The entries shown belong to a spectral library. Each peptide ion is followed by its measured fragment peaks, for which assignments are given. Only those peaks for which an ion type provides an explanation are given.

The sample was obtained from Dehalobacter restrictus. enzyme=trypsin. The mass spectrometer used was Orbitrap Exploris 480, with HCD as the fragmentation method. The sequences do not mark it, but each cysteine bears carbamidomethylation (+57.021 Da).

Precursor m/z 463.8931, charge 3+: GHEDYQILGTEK
110.071 <160> imm(H)
129.102 <343> y_1-H2O
130.086 <168> y_1-NH3
136.076 <553> imm(Y)
141.066 <95> GT-H2O internal
147.113 <338> y_1
159.076 <48> GT internal
167.093 <77> a_2
171.113 <48> LG internal
195.088 <413> b_2
199.181 <103> IL-CO internal
213.087 <37> TE-H2O internal
227.175 <46> IL internal
231.098 <40> TE internal
254.150 <74> LGT-H2O internal
258.145 <260> y_2-H2O
272.161 <72> LGT internal
274.158 <45> y_5++
276.156 <207> y_2
306.120 <50> b_3-H2O
324.130 <226> b_3
359.193 <46> y_3-H2O
365.643 <46> b_6++
377.203 <183> y_3
382.135 <40> HED internal
401.204 <66> LGTE internal
416.214 <364> y_4-H2O
421.147 <59> b_4-H2O
434.225 <1000> y_4
439.157 <636> b_4
529.298 <132> y_5-H2O
547.309 <958> y_5
574.226 <276> a_5
584.211 <74> b_5-H2O
602.220 <666> b_5
660.393 <331> y_6
702.283 <76> a_6
712.268 <64> b_6-H2O
713.257 <62> b_6-NH3
730.279 <712> b_6
771.428 <58> y_7-NH3
815.368 <39> a_7
826.338 <61> b_7-NH3
843.360 <130> b_7
Probability correct: 99%